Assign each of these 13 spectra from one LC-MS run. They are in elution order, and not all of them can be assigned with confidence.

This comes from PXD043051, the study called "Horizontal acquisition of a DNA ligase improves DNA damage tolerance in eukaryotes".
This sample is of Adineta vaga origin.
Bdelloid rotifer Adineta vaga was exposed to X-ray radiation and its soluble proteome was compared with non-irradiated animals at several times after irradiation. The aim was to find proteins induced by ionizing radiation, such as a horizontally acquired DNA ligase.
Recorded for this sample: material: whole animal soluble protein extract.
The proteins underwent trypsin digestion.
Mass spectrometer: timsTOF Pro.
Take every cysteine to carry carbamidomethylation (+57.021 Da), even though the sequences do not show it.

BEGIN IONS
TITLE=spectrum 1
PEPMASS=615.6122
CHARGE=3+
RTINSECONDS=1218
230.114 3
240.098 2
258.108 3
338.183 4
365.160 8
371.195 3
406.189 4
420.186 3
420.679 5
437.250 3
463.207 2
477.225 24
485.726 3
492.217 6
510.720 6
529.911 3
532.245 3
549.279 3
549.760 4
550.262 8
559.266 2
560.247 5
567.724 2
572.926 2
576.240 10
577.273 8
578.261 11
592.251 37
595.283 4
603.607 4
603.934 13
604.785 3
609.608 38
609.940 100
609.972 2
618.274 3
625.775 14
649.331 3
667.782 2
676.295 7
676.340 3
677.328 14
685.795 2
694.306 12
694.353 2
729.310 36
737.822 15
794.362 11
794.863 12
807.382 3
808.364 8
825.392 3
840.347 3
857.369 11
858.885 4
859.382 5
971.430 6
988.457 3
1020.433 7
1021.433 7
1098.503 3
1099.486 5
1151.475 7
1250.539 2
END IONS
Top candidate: QELSHVMYQHDAACR
How sure: confident
Competing matches: -
Calculated monoisotopic mass: 1843.8094 Da
Mass error: +2.9 ppm
Share of listed intensity explained: 90%
Bonds covered: 12 of 14
Residues the ladder does not order: A13-R15
Annotated peaks:
m/z 230.114: a2
m/z 240.098: b2-H2O
m/z 258.108: b2
m/z 338.183: internal LSH
m/z 365.160: y6(2+)
m/z 371.195: b3
m/z 406.189: y3
m/z 420.186: y7-H2O(2+)
m/z 420.679: y7-NH3(2+)
m/z 437.250: internal LSHV
m/z 477.225: y4
m/z 485.726: b8-H2O(2+)
m/z 492.217: y12(3+)
m/z 510.720: y8(2+)
m/z 529.911: y13(3+)
m/z 549.760: b9-H2O(2+)
m/z 567.724: y9-NH3(2+)
m/z 572.926: y14(3+)
m/z 576.240: y9(2+)
m/z 577.273: b5-H2O
m/z 578.261: b5-NH3
m/z 592.251: y5
m/z 595.283: b5
m/z 609.608: precursor-H2O(3+)
m/z 609.940: precursor-NH3(3+)
m/z 625.775: y10(2+)
m/z 676.295: b11-NH3(2+)
m/z 676.340: b6-H2O
m/z 677.328: b6-NH3
m/z 685.795: y11-NH3(2+)
m/z 694.306: y11(2+)
m/z 694.353: b6
m/z 729.310: y6
m/z 737.822: y12(2+)
m/z 794.362: y13(2+)
m/z 794.863: y13(2+)+i
m/z 807.382: b7-H2O
m/z 808.364: b7-NH3
m/z 825.392: b7
m/z 840.347: y7-NH3
m/z 857.369: y7
m/z 858.885: y14(2+)
m/z 859.382: y14(2+)+i
m/z 971.430: b8-NH3
m/z 988.457: b8
m/z 1020.433: y8
m/z 1021.433: y8+i
m/z 1098.503: b9-H2O
m/z 1099.486: b9-NH3
m/z 1151.475: y9
m/z 1250.539: y10

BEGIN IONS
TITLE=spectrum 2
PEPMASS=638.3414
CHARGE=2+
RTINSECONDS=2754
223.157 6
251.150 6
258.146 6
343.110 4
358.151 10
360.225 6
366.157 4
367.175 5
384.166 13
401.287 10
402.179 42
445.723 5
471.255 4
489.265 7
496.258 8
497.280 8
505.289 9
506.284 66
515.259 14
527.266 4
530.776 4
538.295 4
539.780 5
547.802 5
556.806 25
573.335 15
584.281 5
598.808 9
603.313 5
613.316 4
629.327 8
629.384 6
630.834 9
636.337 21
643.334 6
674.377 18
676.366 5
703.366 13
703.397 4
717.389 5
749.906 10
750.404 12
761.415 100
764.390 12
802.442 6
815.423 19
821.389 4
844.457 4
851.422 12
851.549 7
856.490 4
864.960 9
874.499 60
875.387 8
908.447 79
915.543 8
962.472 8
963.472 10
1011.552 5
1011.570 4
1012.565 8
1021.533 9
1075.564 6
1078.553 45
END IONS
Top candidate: ICQLSTGDLLR
How sure: probable
Competing matches: -
Calculated monoisotopic mass: 1274.6653 Da
Mass error: +2.3 ppm
Share of listed intensity explained: 35%
Bonds covered: 5 of 10
Residues the ladder does not order: I1-Q3, G7-D8, L9-R11
Annotated peaks:
m/z 384.166: b3-H2O
m/z 401.287: y3
m/z 402.179: b3
m/z 515.259: b4
m/z 573.335: y5
m/z 584.281: b5-H2O
m/z 629.327: precursor-H2O(2+)
m/z 674.377: y6
m/z 761.415: y7
m/z 856.490: y8-H2O
m/z 874.499: y8
m/z 875.387: b8

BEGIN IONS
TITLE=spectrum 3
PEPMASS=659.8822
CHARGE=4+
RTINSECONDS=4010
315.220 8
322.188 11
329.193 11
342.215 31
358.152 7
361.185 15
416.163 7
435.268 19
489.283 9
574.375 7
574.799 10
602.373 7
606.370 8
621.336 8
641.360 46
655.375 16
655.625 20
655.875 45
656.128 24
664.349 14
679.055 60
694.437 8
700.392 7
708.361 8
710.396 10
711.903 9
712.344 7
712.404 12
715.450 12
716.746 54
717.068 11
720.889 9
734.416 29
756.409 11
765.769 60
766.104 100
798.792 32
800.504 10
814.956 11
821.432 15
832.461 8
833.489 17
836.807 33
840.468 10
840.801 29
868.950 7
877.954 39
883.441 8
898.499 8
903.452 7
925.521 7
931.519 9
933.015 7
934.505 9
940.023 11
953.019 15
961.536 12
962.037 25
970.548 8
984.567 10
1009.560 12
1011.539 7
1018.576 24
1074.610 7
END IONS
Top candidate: KNVFIIGATNRPDIIDSAILRPGR
How sure: possible
Competing matches: KNVFIIGATNRPDILDSAILRPGR [possible]
Annotated peaks (first sequence):
m/z 329.193: y3
m/z 342.215: b3
m/z 361.185: internal NVF
m/z 435.268: y8(2+)
m/z 489.283: b4
m/z 574.375: a5
m/z 602.373: b5
m/z 641.360: y18(3+)
m/z 655.375: precursor-H2O(4+)
m/z 655.625: precursor-NH3(4+)
m/z 655.875: precursor-NH3(4+)+i
m/z 656.128: precursor-NH3(4+)+2i
m/z 679.055: y19(3+)
m/z 694.437: y6-NH3
m/z 711.903: y13(2+)
m/z 712.404: y13(2+)+i
m/z 715.450: b6
m/z 716.746: y20(3+)
m/z 765.769: y21(3+)
m/z 766.104: y21(3+)+i
m/z 798.792: y22(3+)
m/z 836.807: y23(3+)
m/z 933.015: y17(2+)
m/z 953.019: y18-NH3(2+)
m/z 961.536: y18(2+)
m/z 962.037: y18(2+)+i
m/z 984.567: y9
m/z 1009.560: y19-NH3(2+)
m/z 1011.539: b19-NH3(2+)
m/z 1074.610: y20(2+)

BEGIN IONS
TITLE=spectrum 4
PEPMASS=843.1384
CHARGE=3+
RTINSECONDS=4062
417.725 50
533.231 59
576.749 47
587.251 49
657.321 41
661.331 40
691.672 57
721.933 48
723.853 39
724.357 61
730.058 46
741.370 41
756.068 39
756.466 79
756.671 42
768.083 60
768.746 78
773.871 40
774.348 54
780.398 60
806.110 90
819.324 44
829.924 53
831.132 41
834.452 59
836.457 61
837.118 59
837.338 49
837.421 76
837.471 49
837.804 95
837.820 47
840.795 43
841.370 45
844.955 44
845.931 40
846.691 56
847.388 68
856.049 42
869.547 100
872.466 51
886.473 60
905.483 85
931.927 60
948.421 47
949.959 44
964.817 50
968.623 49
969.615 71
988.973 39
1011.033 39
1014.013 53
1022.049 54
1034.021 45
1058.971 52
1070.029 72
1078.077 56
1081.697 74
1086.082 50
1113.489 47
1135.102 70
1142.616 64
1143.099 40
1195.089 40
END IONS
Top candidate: LILGTHTSDEQNHLVIASIQLPK
How sure: probable
Competing matches: -
Calculated monoisotopic mass: 2526.3806 Da
Mass error: +5.1 ppm
Share of listed intensity explained: 28%
Bonds covered: 7 of 22
Residues the ladder does not order: L1-H13, A17-I19, P22-K23
Annotated peaks:
m/z 721.933: y13-H2O(2+)
m/z 723.853: b13(2+)
m/z 724.357: b13(2+)+i
m/z 756.466: y7
m/z 780.398: b14(2+)
m/z 829.924: b15(2+)
m/z 837.118: precursor-H2O(3+)
m/z 837.471: precursor-NH3(3+)
m/z 837.804: precursor-NH3(3+)+i
m/z 869.547: y8
m/z 886.473: b16(2+)
m/z 968.623: y9
m/z 1022.049: b19(2+)
m/z 1081.697: y10
m/z 1086.082: b20(2+)
m/z 1142.616: b21(2+)

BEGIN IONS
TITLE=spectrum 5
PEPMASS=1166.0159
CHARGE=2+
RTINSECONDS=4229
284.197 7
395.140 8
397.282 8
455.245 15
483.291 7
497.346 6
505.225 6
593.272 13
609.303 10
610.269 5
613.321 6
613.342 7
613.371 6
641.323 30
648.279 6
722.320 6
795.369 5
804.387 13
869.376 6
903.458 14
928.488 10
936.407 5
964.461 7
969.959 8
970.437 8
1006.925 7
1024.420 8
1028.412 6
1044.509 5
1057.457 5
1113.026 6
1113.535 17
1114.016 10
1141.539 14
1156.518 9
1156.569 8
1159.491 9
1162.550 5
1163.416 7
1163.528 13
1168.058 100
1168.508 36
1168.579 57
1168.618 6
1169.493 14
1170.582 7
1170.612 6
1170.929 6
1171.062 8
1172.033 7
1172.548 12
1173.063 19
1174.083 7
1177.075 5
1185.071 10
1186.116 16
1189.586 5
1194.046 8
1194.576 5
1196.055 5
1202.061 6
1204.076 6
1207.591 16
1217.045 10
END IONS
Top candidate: VAILVDDMADTCGTFECASQK
How sure: probable
Competing matches: -
Calculated monoisotopic mass: 2330.0229 Da
Mass error: -2.4 ppm
Share of listed intensity explained: 11%
Bonds covered: 7 of 20
Residues the ladder does not order: V1-I3, V5-A9, D10-G13, C17-K21
Annotated peaks:
m/z 284.197: b3
m/z 397.282: b4
m/z 593.272: y5
m/z 722.320: y6
m/z 869.376: y7
m/z 928.488: b9
m/z 970.437: y8
m/z 1024.420: y18(2+)
m/z 1169.493: y10-H2O

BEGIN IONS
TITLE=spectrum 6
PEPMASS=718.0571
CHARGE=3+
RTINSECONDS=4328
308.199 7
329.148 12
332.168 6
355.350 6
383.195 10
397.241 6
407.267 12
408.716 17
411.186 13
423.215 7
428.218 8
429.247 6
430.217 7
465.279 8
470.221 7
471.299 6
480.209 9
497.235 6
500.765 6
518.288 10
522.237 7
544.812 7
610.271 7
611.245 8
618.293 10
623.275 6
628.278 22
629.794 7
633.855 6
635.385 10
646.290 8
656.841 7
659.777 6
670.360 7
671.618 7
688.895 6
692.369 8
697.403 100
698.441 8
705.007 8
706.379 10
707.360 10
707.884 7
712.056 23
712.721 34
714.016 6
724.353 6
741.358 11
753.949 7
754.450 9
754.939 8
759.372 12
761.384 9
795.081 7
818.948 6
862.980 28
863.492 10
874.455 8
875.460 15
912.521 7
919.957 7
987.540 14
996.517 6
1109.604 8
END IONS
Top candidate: QEAVSMIPPLVLDIQPHHK
How sure: probable
Competing matches: -
Calculated monoisotopic mass: 2151.1510 Da
Mass error: -0.7 ppm
Share of listed intensity explained: 49%
Bonds covered: 7 of 18
Residues the ladder does not order: Q1-A3, S5-M6, P8-V11, D13-Q15, P16-K19
Annotated peaks:
m/z 308.199: internal IPP
m/z 329.148: b3
m/z 332.168: internal SMI
m/z 407.267: internal PPLV
m/z 411.186: b4-NH3
m/z 428.218: b4
m/z 497.235: b5-H2O
m/z 518.288: y4
m/z 618.293: a6
m/z 628.278: b6-H2O
m/z 646.290: b6
m/z 688.895: y12-NH3(2+)
m/z 697.403: y12(2+)
m/z 712.056: precursor-H2O(3+)
m/z 741.358: b7-H2O
m/z 753.949: y13(2+)
m/z 754.450: y13(2+)+i
m/z 759.372: b7
m/z 862.980: y15(2+)
m/z 874.455: y7
m/z 912.521: y16(2+)
m/z 987.540: y8

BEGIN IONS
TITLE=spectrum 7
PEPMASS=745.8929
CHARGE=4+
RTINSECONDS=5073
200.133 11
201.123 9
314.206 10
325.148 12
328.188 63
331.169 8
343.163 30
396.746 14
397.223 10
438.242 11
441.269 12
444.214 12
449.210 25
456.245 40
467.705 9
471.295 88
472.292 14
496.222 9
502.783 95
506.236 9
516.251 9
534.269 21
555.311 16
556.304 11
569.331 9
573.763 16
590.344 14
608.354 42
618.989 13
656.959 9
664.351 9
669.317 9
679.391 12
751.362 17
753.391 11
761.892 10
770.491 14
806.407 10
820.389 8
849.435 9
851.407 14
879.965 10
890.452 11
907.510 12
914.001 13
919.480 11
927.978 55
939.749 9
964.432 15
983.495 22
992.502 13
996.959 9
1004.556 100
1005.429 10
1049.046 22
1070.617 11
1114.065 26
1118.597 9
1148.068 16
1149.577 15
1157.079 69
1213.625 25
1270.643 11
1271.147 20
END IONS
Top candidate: VIDINLSELEPHVNGPFTPDLAHPIDK
How sure: probable
Competing matches: -
Calculated monoisotopic mass: 2979.5342 Da
Mass error: +2.8 ppm
Share of listed intensity explained: 35%
Bonds covered: 7 of 26
Residues the ladder does not order: V1-D3, S7-E8, P11-K27
Annotated peaks:
m/z 328.188: b3
m/z 343.163: internal DIN
m/z 441.269: b4
m/z 456.245: internal IDIN
m/z 534.269: internal PDLAH
m/z 555.311: b5
m/z 618.989: y17(3+)
m/z 927.978: y17(2+)
m/z 983.495: y18-H2O(2+)
m/z 992.502: y18(2+)
m/z 1049.046: y19(2+)
m/z 1148.068: y21-H2O(2+)
m/z 1157.079: y21(2+)
m/z 1213.625: y22(2+)
m/z 1270.643: y23(2+)
m/z 1271.147: y23(2+)+i

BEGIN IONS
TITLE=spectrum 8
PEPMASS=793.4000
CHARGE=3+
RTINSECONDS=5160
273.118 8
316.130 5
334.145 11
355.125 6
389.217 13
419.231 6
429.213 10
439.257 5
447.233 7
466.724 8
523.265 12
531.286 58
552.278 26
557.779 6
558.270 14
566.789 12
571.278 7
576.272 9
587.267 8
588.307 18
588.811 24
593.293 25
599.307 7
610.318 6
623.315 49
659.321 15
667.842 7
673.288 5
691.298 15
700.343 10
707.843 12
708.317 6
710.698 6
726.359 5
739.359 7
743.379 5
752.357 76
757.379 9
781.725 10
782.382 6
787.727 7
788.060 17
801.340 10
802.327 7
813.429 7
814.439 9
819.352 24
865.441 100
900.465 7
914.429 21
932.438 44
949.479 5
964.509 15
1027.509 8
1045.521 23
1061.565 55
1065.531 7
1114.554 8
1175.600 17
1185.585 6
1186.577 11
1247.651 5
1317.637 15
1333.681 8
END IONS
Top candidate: TMTLEDQIISANPVLEAYGNAK
How sure: confident
Competing matches: -
Calculated monoisotopic mass: 2377.1835 Da
Mass error: -2.3 ppm
Share of listed intensity explained: 75%
Bonds covered: 15 of 21
Residues the ladder does not order: T1-T3, S10-A11, G19-K22
Annotated peaks:
m/z 273.118: internal SAN
m/z 316.130: b3-H2O
m/z 334.145: b3
m/z 389.217: y4
m/z 419.231: a4
m/z 429.213: b4-H2O
m/z 439.257: internal PVLE
m/z 447.233: b4
m/z 531.286: y10(2+)
m/z 552.278: y5
m/z 576.272: b5
m/z 588.307: y11(2+)
m/z 588.811: y11(2+)+i
m/z 623.315: y6
m/z 673.288: b6-H2O
m/z 691.298: b6
m/z 752.357: y7
m/z 787.727: precursor-NH3(3+)
m/z 788.060: precursor-NH3(3+)+i
m/z 801.340: b7-H2O
m/z 802.327: b7-NH3
m/z 819.352: b7
m/z 865.441: y8
m/z 914.429: b8-H2O
m/z 932.438: b8
m/z 964.509: y9
m/z 1027.509: b9-H2O
m/z 1045.521: b9
m/z 1061.565: y10
m/z 1114.554: b10-H2O
m/z 1175.600: y11
m/z 1185.585: b11-H2O
m/z 1186.577: b11-NH3
m/z 1317.637: b12
m/z 1333.681: y13

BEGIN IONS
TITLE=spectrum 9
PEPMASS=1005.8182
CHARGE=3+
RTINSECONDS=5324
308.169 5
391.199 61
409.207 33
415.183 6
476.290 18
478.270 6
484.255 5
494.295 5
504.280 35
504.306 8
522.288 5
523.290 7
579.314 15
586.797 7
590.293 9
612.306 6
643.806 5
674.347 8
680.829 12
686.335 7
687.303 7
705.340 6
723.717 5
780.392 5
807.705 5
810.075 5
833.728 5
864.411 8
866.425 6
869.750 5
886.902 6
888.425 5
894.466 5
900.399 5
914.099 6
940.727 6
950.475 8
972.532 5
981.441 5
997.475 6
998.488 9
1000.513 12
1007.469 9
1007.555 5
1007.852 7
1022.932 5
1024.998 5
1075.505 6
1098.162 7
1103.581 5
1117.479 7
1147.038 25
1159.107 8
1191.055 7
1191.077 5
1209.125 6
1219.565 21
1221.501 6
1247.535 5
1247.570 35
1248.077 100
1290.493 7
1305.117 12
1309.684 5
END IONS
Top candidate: [Gln->pyro-Glu]-QPVTLGGSGSTYIWGYLDNNYRPNMTK
How sure: possible
Competing matches: -
Annotated peaks:
m/z 391.199: b4-H2O
m/z 409.207: b4
m/z 494.295: a5
m/z 504.280: b5-H2O
m/z 522.288: b5
m/z 579.314: b6
m/z 590.293: y5
m/z 780.392: b9
m/z 950.475: b11-H2O
m/z 1147.038: y19(2+)
m/z 1247.570: y22(2+)
m/z 1248.077: y22(2+)+i

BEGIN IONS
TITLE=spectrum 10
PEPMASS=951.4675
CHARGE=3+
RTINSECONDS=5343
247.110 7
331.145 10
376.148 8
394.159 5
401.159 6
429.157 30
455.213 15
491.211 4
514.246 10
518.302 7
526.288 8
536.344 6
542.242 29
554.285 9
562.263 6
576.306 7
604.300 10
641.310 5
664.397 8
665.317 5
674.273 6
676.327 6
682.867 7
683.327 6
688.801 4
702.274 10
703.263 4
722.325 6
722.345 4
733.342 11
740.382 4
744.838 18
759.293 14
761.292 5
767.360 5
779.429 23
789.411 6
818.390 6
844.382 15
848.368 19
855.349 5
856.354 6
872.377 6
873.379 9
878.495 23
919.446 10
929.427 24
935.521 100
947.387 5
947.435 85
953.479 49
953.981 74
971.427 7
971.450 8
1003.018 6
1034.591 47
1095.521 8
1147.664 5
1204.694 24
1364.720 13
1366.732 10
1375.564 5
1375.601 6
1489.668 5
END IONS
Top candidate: YTEPIEDVPCGNICGLVGVDQYLIK
How sure: confident
Competing matches: -
Calculated monoisotopic mass: 2851.3772 Da
Mass error: +1.2 ppm
Share of listed intensity explained: 75%
Bonds covered: 16 of 24
Residues the ladder does not order: Y1-E3, P9-N12, Y22-K25
Annotated peaks:
m/z 247.110: b2-H2O
m/z 331.145: internal ICG
m/z 376.148: b3-H2O
m/z 394.159: b3
m/z 429.157: internal PCGN
m/z 455.213: internal PIED
m/z 491.211: b4
m/z 536.344: y4
m/z 542.242: internal PCGNI
m/z 554.285: internal PIEDV
m/z 576.306: a5
m/z 604.300: b5
m/z 664.397: y5
m/z 682.867: y12(2+)
m/z 702.274: internal PCGNIC
m/z 733.342: b6
m/z 779.429: y6
m/z 848.368: b7
m/z 878.495: y7
m/z 919.446: a8
m/z 929.427: b8-H2O
m/z 935.521: y8
m/z 947.435: b8
m/z 953.479: y17(2+)
m/z 953.981: y17(2+)+i
m/z 1003.018: y18(2+)
m/z 1034.591: y9
m/z 1147.664: y10
m/z 1204.694: y11
m/z 1364.720: y12
m/z 1375.601: b12

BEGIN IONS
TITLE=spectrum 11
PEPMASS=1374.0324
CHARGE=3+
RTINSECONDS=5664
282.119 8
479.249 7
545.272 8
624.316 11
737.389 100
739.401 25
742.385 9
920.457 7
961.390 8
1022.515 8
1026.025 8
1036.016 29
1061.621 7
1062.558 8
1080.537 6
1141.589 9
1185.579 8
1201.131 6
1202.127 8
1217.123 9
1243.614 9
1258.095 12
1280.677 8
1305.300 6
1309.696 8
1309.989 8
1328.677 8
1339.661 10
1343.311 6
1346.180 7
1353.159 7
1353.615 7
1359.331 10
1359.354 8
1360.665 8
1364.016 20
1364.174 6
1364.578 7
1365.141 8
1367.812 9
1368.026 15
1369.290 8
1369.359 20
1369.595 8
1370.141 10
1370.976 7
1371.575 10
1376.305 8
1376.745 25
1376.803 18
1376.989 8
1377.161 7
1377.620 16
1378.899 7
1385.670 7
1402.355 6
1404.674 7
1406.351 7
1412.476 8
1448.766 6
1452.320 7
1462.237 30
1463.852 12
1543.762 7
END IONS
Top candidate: HGSITQIPILSMPNDDITHPIPDLTGYITEGQIYVDR
How sure: possible
Competing matches: -
Annotated peaks:
m/z 282.119: b3
m/z 624.316: b6
m/z 737.389: b7
m/z 920.457: y16(2+)
m/z 1036.016: b19(2+)
m/z 1080.537: y9
m/z 1201.131: y21(2+)
m/z 1339.661: y11-NH3
m/z 1364.174: y24-H2O(2+)
m/z 1368.026: precursor-H2O(3+)

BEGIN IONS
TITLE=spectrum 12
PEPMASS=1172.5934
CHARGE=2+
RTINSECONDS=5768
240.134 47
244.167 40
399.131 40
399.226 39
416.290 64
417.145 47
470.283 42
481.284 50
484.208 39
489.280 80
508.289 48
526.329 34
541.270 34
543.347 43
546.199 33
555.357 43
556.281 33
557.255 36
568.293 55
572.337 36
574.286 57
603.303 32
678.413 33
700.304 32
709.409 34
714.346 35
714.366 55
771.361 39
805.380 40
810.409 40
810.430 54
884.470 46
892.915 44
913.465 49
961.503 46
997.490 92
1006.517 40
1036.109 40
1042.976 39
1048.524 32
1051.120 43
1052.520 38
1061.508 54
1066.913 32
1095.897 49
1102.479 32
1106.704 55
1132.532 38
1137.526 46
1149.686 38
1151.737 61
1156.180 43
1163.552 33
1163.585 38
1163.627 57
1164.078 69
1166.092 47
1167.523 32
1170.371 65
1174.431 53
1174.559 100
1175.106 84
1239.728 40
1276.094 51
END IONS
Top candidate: EDVGTVIGIDLGTTYSCVGIFK
How sure: possible
Competing matches: -
Annotated peaks:
m/z 484.208: b5-H2O
m/z 714.366: b7
m/z 810.409: y7
m/z 884.470: b9
m/z 913.465: y17-NH3(2+)
m/z 1163.585: precursor-H2O(2+)
m/z 1164.078: precursor-NH3(2+)

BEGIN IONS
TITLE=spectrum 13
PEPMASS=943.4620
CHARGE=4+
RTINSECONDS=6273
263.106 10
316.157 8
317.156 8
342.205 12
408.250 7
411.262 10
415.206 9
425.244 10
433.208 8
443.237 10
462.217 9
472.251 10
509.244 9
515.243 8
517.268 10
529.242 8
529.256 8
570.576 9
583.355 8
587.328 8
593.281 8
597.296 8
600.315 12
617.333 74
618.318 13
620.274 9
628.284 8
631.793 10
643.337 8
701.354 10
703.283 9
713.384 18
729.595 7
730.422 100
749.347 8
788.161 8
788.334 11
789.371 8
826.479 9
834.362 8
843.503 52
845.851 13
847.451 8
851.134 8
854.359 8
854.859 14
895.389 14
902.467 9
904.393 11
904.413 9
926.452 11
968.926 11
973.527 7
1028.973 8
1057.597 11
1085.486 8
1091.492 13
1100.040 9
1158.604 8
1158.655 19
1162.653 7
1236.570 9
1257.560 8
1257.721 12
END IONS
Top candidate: EIYCHLTCATDTQNVQFVFDAVTDVIITNNLR
How sure: probable
Competing matches: -
Calculated monoisotopic mass: 3769.8080 Da
Mass error: +2.9 ppm
Share of listed intensity explained: 49%
Bonds covered: 8 of 31
Residues the ladder does not order: E1-H5, L6-N14, V15-A21, D24-V25, T28-R32
Annotated peaks:
m/z 433.208: internal VFDA
m/z 509.244: internal FVFD
m/z 600.315: y5-NH3
m/z 617.333: y5
m/z 703.283: b5
m/z 713.384: y6-NH3
m/z 730.422: y6
m/z 788.334: b13-H2O(2+)
m/z 826.479: y7-NH3
m/z 843.503: y7
m/z 845.851: b14-NH3(2+)
m/z 854.359: b14(2+)
m/z 854.859: b14(2+)+i
m/z 895.389: b15-NH3(2+)
m/z 1057.597: y9
m/z 1158.655: y10
m/z 1257.560: b21(2+)
m/z 1257.721: y11